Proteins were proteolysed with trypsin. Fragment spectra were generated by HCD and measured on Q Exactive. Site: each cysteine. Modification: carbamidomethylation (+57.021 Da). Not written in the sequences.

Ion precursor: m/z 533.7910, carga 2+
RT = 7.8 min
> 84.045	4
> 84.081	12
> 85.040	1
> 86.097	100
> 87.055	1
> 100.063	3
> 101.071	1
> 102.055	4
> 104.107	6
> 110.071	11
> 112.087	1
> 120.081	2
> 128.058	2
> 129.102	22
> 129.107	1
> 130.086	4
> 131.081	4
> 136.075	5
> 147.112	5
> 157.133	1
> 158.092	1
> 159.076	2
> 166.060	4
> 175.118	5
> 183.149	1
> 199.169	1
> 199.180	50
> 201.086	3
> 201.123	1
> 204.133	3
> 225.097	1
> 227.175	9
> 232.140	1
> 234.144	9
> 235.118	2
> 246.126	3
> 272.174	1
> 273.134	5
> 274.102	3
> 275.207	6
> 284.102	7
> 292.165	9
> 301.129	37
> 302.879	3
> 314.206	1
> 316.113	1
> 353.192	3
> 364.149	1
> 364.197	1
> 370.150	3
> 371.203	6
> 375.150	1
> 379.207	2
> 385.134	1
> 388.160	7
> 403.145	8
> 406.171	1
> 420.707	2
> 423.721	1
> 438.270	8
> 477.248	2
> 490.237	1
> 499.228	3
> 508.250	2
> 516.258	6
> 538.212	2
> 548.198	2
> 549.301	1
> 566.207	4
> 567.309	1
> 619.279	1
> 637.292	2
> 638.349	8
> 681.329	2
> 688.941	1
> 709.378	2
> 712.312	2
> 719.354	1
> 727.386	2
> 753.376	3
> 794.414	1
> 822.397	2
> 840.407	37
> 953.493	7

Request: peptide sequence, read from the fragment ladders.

Since the precursor at m/z 533.7910 has charge 2+, its neutral mass is 1065.567 Da.

The y series goes from the C-terminus, and its starting value is water plus a proton (19.018):
y1 147.112: +128.094 = K
y2 275.207: +128.095 = K
y3 438.270: +163.063 = Y
y4 567.309: +129.039 = E
y5 638.349: +71.040 = A
y6 753.376: +115.027 = D
y7 840.407: +87.031 = S
y8 953.493: +113.086 = L/I
Subtract the last y ion from the whole peptide (MH+): 113.08 = L/I

For the b series, read from the N-terminus and start from a proton (1.007):
b2 227.175: +226.168 = perhaps L/I + L/I
b3 314.206: +87.031 = S

The peptide IISDAEYKK is the match, with a theoretical mass of 1065.571 Da. Note that the steps do not separate L from I.

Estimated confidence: 99%
Fragment ions:
* 84.045 = immonium E-H2O
* 84.081 = immonium K-NH3
* 86.097 = immonium L/I
* 102.055 = immonium E
* 129.102 = y1-H2O
* 130.086 = y1-NH3
* 136.075 = immonium Y
* 147.112 = y1
* 199.180 = a2
* 201.086 = internal AE
* 201.123 = internal IS
* 227.175 = b2
* 274.102 = internal SDA
* 275.207 = y2
* 292.165 = internal YK
* 314.206 = b3
* 316.113 = internal DAE
* 364.149 = internal AEY
* 403.145 = internal SDAE
* 420.707 = y7++
* 438.270 = y3
* 477.248 = y8++
* 549.301 = y4-H2O
* 567.309 = y4
* 638.349 = y5
* 753.376 = y6
* 822.397 = y7-H2O
* 840.407 = y7
* 953.493 = y8